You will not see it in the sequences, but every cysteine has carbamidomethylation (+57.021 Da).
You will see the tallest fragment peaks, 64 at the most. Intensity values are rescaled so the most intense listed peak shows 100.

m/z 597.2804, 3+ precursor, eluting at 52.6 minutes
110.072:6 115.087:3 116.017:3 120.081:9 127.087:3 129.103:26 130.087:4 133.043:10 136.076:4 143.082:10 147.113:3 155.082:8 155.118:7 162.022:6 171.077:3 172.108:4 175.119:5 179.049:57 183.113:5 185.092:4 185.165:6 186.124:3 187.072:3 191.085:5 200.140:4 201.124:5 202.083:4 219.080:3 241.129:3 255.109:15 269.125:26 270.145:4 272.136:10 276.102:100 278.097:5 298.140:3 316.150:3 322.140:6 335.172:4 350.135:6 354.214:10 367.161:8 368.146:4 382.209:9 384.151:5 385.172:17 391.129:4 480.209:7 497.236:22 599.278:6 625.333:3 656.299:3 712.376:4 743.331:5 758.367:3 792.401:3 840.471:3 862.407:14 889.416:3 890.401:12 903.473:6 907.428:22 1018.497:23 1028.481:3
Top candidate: DRPTEGSFKPGNIDPC
Estimated confidence: almost certain
Not ruled out: none
PTMs: only the fixed ones
Molecular formula: C75H116N22O27S
Calculated mass: 1788.8101 Da
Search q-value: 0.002
Source protein: Chitinase-like protein 4 (Chil4, Q91Z98)
Protein positions: 34-49
Observed mass: 1788.819 Da
Residues the ladder does not order: D1-R2, P3-E5, P10-I13
Matched peaks: 120.081 (immonium F), 127.087 (internal PG-CO), 133.043 (immonium C(cam)), 155.082 (internal PG), 179.049 (y(1)), 187.072 (internal EG), 255.109 (b(2)-NH3), 269.125 (internal PGN), 272.136 (b(2)), 276.102 (y(2)), 382.209 (internal PGNI), 385.172 (internal PTEG), 391.129 (y(3)), 497.236 (internal PGNID), 599.278 (b(5)), 656.299 (b(6)), 743.331 (b(7)), 862.407 (a(8)), 890.401 (b(8)), 1018.497 (b(9))

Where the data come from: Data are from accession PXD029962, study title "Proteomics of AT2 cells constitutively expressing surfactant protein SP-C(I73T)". The sample under study is from Mus musculus. Recorded for this sample: strain: C57BL/6J; material: isolated lung alveolar type 2 cells; genotype: Sftpc I73T knock-in (I73T/CreERT). The protease used was trypsin. Instrument: Q Exactive HF (fragmentation by HCD).